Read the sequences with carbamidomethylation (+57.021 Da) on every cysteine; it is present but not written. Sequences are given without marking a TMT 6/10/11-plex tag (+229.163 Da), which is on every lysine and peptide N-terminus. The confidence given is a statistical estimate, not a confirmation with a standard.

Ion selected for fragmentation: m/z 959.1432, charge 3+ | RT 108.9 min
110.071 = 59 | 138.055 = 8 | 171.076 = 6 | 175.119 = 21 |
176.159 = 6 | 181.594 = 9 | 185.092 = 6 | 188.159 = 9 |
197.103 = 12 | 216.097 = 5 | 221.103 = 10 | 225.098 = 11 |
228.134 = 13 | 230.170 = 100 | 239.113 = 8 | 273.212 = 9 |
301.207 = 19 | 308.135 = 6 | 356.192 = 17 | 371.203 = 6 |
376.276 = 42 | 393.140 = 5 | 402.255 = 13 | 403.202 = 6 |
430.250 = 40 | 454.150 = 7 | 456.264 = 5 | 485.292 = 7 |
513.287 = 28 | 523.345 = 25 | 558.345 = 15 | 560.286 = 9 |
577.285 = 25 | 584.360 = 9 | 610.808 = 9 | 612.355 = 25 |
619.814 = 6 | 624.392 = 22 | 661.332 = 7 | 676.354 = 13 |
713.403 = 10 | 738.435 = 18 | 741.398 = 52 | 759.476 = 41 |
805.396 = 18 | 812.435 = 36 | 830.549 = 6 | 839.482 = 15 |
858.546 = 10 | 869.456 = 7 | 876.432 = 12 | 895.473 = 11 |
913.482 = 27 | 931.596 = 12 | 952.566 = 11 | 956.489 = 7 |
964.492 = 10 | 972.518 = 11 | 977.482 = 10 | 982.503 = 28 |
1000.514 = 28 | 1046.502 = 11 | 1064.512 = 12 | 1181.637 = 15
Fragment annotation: y1+ 376.276 | y2+ 523.345 | y3+ 624.392 | y4+ 738.435 | y5+ 839.482 | y6+ 952.566 | y9+ 1181.637 | b1+ 301.207 | b2+ 430.250 | b3+ 577.285 | b4+ 676.354 | b5+ 805.396 | b6+ 876.432 | b7+ 977.482 | b8+ 1064.512 | b3-CH4SO+ 513.287 | b4-CH4SO+ 612.355 | b5-CH4SO+ 741.398 | b6-CH4SO+ 812.435 | b7-CH4SO+ 913.482 | b8-CH4SO+ 1000.514 | b8-H2O+ 1046.502 | a1+ 273.212 | a2+ 402.255 | internal YGGD 393.140 | Imm-H 110.071 | tag ion 230.170
Likeliest peptide: AEM(ox)VEATSHTTQYGGDLTNTFK (0.99)
Calculated monoisotopic mass: 2874.4111 Da
Precursor mass error: -1.2 ppm
Matched intensity: 64%
Backbone bonds with an ion: 15 of 21
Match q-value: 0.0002
Observed mass: 2874.408 Da

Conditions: Sample: Sus scrofa domesticus. Conditions of this sample: material: lung tissue; tmt mix: control and hydrogen sulfide inhalation lung samples; fraction: fraction 4. Digestion was done with trypsin. Fragmentation by HCD; spectra measured on Orbitrap Fusion Lumos.